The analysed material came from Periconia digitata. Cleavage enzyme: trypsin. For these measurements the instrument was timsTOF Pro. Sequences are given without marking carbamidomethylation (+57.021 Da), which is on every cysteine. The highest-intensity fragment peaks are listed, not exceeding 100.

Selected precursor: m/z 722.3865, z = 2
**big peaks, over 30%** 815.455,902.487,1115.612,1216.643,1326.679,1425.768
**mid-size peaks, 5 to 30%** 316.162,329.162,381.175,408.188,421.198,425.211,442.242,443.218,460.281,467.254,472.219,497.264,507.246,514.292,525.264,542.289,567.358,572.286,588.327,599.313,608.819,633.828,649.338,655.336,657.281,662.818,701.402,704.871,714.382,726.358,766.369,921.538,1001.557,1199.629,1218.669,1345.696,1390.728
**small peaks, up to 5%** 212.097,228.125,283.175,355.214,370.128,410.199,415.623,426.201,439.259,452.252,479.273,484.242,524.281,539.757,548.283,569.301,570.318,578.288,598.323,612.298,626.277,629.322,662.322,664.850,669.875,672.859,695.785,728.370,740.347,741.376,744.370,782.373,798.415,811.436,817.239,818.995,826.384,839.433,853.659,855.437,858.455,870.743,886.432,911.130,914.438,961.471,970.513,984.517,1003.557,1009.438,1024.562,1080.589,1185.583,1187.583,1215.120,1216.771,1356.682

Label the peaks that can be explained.
902.487 → y8
1216.643 → y11
815.455 → y7
1115.612 → y10
1326.679 → y12-18
542.289 → b5
1001.557 → y9
701.402 → y6
425.211 → b4-18
525.264 → b5-17
588.327 → y5
514.292 → a5
460.281 → y4
1199.629 → y11-17
608.819 → y11^2+
443.218 → b4
612.298 → b6-17
629.322 → b6
798.415 → y7-17
984.517 → b9
839.433 → b8-17
426.201 → b4-17
672.859 → y12^2+
524.281 → b5-18
570.318 → y5-18

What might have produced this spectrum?
VQTNVSNIQEAIK
Estimated probability: 99%